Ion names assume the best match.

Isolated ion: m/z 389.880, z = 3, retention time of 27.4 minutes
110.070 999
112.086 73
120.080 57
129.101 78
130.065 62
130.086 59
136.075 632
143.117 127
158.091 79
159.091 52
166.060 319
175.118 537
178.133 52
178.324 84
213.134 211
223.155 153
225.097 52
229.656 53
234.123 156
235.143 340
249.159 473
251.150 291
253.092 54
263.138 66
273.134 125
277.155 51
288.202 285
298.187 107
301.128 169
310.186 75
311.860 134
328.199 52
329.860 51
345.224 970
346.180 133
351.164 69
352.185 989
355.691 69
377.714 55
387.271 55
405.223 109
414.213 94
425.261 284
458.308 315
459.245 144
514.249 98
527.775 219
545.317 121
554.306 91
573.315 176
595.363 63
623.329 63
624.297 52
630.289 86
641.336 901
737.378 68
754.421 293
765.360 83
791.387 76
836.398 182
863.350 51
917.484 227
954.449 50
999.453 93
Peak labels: 110.070 H immonium | 112.086 R-NH3 immonium | 136.075 Y immonium | 158.091 y1-NH3 | 175.118 y1 | 213.134 y3^2 | 223.155 a2 | 249.159 int YI-CO | 251.150 b2 | 273.134 int HY-CO | 277.155 int YI | 288.202 y2 | 301.128 int HY | 352.185 y8^3 | 377.714 y6^2 | 414.213 b3 | 425.261 y3 | 459.245 y7^2 | 527.775 y8^2 | 554.306 y4 | 623.329 y5-H2O | 641.336 y5 | 754.421 y6 | 917.484 y7
Proposed peptides:
  IHYISEHIR, 0.99
Calculated mass: 1166.6196 Da
Explained intensity: 60%
Stretches of unproven order: none

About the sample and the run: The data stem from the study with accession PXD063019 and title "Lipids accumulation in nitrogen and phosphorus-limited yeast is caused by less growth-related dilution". Species listed for the study: Yarrowia lipolytica and Rhodotorula toruloides. Experimental condition: strain: IFO0880; material: cells; method: label-free data-dependent acquisition, Orbitrap Fusion Lumos. The digesting enzyme was trypsin. Method used for fragmentation: HCD.